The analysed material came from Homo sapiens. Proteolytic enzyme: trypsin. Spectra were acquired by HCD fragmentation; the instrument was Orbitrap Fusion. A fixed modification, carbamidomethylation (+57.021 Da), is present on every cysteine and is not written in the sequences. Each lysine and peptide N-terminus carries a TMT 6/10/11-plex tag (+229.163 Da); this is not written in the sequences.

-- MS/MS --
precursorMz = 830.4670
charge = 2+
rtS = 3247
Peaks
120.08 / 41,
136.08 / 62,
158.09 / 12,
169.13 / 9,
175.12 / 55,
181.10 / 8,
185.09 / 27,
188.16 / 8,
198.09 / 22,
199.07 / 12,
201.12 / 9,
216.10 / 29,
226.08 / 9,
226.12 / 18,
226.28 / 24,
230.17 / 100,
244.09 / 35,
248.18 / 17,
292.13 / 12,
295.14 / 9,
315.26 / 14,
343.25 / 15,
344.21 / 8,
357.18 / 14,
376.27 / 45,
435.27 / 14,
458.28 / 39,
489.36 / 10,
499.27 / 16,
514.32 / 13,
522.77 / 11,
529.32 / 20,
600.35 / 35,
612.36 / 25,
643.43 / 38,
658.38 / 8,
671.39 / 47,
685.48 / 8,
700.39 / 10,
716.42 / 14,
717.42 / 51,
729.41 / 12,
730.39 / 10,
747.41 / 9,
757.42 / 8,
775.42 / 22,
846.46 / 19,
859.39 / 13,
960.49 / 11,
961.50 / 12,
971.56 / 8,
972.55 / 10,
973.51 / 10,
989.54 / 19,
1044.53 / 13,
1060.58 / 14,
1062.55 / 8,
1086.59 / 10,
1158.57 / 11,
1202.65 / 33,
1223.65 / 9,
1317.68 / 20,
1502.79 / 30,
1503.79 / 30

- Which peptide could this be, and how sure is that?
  {"LDAAAPQSLEFLR": "almost certain"}

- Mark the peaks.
  120.08 -> F immonium, 158.09 -> y1-NH3, 175.12 -> y1, 230.17 -> tag ion, 315.26 -> a1, 343.25 -> b1, 435.27 -> y3, 458.28 -> b2, 529.32 -> b3, 600.35 -> b4, 671.39 -> b5, 989.54 -> y8, 1060.58 -> y9, 1202.65 -> y11, 1317.68 -> y12

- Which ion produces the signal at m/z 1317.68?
  The peak at m/z 1317.68 is the ion y12, which here means the last 12 residues (DAAAPQSLEFLR), charge 1+.

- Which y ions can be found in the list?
  y1, y3, y8, y9, y11 and y12.

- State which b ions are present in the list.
  b1, b2, b3, b4 and b5.

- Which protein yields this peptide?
  FLYWCH-type zinc finger-containing protein 1 (FLYWCH1, Q4VC44), residues 106 to 118.